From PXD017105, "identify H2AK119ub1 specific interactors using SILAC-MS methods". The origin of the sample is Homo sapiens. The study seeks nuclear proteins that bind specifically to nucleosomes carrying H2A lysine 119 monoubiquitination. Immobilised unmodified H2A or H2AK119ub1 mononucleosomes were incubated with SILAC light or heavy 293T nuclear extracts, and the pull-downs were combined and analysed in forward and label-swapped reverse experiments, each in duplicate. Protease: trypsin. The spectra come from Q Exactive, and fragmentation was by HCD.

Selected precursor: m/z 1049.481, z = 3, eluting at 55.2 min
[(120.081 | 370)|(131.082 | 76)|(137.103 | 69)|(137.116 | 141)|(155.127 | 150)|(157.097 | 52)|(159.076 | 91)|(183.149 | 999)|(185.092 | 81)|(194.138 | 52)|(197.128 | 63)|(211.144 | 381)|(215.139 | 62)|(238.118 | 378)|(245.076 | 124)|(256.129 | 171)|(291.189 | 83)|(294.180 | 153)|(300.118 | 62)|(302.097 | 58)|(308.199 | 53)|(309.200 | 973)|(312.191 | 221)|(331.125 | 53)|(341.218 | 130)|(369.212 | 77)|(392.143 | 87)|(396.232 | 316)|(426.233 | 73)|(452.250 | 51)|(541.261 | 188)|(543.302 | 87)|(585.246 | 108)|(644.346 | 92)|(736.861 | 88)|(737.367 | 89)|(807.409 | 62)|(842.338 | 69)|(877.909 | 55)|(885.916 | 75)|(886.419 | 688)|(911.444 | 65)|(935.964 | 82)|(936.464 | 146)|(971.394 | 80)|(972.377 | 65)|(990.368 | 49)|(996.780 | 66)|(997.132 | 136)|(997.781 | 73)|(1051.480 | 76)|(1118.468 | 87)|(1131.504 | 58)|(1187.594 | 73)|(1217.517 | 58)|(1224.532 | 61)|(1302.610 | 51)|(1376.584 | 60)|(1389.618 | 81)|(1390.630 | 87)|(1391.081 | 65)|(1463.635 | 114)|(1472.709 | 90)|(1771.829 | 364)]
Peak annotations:
mz,ion
155.127,y(1)+
309.200,y(3)+
396.232,y(4)+
543.302,y(5)+
644.346,y(6)+
807.409,y(7)+
936.464,y(8)+
1051.480,y(9)+
1187.594,y(10)+
1302.610,y(11)+
1472.709,y(13)+
736.861,y(13)++
1771.829,y(16)+
886.419,y(16)++
935.964,y(17)++
1131.504,y(20)++
1389.618,y(25)++
159.076,b(2)+
256.129,b(3)+
369.212,b(4)+
137.116,y(1)-H2O+
194.138,y(2)-H2O+
291.189,y(3)-H2O+
877.909,y(16)-NH3++
238.118,b(3)-H2O+
452.250,b(5)-H2O+
131.082,a(2)+
341.218,a(4)+
157.097,int. SP-CO
183.149,int. PI-CO
185.092,int. SP
197.128,int. VP
211.144,int. PI
215.139,int. IT
245.076,int. ED
294.180,int. PIT-H2O
300.118,int. PSD
302.097,int. DGE
312.191,int. PIT
331.125,int. TND
392.143,int. DEF
426.233,int. PITN
541.261,int. PITND
585.246,int. PSDGLD
120.081,Imm-F
737.367,y(13)++ 13C
Putative peptide: ASPITNDGEDEFVPSDGLDK(+8.01)DEYTFSPGK(+8.01)
Match confidence: 99%
Modifications: a heavy SILAC label on K20 and a heavy SILAC label on K29
Monoisotopic mass: 3145.4222 Da
Bond coverage: 17 of 28
Source protein: DNA topoisomerase 2-beta (TOP2B, Q02880)
Protein positions: 1399-1427
Organism: Homo sapiens
Order taken from the database: A1-S2, T5-E9, D10-F12, P14-D16, G17-L18, P27-G28